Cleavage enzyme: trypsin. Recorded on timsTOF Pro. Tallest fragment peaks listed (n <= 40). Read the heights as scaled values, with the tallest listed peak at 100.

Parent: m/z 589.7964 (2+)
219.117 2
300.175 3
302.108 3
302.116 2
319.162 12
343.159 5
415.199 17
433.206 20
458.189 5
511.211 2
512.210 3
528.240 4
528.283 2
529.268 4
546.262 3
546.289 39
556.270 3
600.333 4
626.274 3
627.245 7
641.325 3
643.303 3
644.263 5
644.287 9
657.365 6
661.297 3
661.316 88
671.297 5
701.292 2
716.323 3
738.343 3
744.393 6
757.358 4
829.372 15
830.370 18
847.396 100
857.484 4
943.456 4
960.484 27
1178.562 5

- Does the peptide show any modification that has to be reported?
  No.

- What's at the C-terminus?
  That is lysine (K).

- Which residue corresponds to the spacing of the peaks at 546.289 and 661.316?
  Gap 115.027: aspartate (D), residue mass 115.027.

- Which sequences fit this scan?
  1) AFLWDLNDGK, near certain

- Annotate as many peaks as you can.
  847.40 → y7
661.32 → y6
546.29 → y5
960.48 → y8
433.21 → y4
830.37 → y7-NH3
415.20 → y4-H2O
319.16 → y3
644.29 → y6-NH3
458.19 → internal DLND
343.16 → internal DLN
529.27 → y5-NH3
943.46 → y8-NH3
643.30 → y6-H2O
302.12 → internal WD
528.28 → y5-H2O

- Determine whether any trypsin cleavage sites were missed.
  Missed cleavages: none.

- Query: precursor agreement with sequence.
  The theoretical m/z is 589.7957, which gives an error of +1.2 ppm.

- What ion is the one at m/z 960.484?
  m/z 960.484 represents y8, namely the last 8 residues (LWDLNDGK), charge 1+.